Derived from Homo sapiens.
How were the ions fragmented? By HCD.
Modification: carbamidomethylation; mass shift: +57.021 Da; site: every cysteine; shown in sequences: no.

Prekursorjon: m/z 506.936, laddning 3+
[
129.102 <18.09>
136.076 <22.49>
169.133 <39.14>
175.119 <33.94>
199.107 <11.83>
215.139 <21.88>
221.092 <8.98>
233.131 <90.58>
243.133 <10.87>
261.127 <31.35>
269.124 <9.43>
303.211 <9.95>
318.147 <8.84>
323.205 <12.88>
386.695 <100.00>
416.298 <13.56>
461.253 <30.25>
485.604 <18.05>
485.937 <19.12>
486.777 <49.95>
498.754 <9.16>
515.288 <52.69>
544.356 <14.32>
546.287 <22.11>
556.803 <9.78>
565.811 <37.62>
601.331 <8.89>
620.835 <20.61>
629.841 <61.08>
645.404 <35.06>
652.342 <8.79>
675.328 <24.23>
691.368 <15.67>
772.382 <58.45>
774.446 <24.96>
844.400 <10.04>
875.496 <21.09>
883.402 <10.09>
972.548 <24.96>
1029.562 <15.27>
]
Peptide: M[Oxidation]LGATGPTETQIKR, probability 99%
Chemical formula: C63H111N19O22S
Monoisotopic mass: 1517.7872 Da
Intensity explained: 60%
Backbone bonds with an ion: 12 of 13
Precursor neutral mass: 1517.786 Da
Fragment assignments: 175.119 y1; 303.211 y2; 416.298 y3; 544.356 y4; 645.404 y5; 323.205 y5 2+; 774.446 y6; 875.496 y7; 972.548 y8; 486.777 y8 2+; 1029.562 y9; 515.288 y9 2+; 565.811 y10 2+; 601.331 y11 2+; 629.841 y12 2+; 261.127 b2; 318.147 b3; 556.803 y10-H2O 2+; 620.835 y12-H2O 2+; 233.131 a2; 485.604 precursor-CH4SO 3+; 199.107 internal PT; 485.937 precursor-CH4SO 3+ M+1